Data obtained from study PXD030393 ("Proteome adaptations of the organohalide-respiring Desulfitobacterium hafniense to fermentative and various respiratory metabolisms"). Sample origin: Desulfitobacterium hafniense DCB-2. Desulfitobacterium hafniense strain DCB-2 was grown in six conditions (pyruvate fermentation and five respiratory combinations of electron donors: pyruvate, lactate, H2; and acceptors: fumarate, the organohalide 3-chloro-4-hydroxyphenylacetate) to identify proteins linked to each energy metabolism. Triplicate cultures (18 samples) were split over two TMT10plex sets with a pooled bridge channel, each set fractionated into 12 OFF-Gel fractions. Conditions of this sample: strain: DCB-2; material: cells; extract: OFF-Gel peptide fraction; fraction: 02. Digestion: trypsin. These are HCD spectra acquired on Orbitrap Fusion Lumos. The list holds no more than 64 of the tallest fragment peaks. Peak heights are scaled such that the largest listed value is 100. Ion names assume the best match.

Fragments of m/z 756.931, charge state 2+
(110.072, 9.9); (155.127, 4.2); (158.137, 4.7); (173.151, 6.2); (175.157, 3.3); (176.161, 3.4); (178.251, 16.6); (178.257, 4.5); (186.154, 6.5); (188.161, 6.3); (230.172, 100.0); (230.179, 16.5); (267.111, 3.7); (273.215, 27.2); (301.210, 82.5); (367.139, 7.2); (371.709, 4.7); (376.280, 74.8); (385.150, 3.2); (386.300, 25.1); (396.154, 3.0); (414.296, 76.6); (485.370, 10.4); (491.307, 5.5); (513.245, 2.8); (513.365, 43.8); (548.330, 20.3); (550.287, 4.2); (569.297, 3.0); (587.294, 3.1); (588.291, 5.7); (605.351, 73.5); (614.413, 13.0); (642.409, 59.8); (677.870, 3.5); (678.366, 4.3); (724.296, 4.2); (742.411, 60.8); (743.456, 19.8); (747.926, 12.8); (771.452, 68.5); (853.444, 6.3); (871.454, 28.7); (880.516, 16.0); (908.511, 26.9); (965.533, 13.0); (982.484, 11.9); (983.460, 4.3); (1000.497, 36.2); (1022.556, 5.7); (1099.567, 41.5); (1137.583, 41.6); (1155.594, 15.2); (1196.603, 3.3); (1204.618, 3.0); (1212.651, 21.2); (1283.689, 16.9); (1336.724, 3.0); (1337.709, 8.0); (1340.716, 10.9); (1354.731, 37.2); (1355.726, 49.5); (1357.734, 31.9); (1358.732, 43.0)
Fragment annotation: y_1 at 376.280; y_2 at 491.307; y_3 at 548.330; y_4 at 605.351; y_5 at 742.411; y_5++ at 371.709; y_6 at 871.454; y_7 at 1000.497; y_8 at 1099.567; y_8++ at 550.287; y_9 at 1212.651; b_1 at 301.210; b_2 at 414.296; b_3 at 513.365; b_4 at 642.409; b_5 at 771.452; b_6 at 908.511; b_7 at 965.533; b_8 at 1022.556; b_9 at 1137.583; b_9++ at 569.297; y_6-H2O at 853.444; y_7-H2O at 982.484; a_1 at 273.215; a_2 at 386.300; a_3 at 485.370; a_4 at 614.413; a_5 at 743.456; a_6 at 880.516; precursor-H2O++ at 747.926; int EH at 267.111; int HGGD at 367.139; int EEH at 396.154; immonium H at 110.072; tag ion at 230.172
Rank 1: [+229.1629]-AIVEEHGGDK[+229.1629] - 99%
Molecular formula: C60[13C]8H111N15[15N]2O21 | Calculated mass: 1511.8350 Da | Intensity explained: 77% | Backbone bonds with an ion: 9 of 9 | Neutral mass: 1511.847 Da | Order not shown by the fragments: none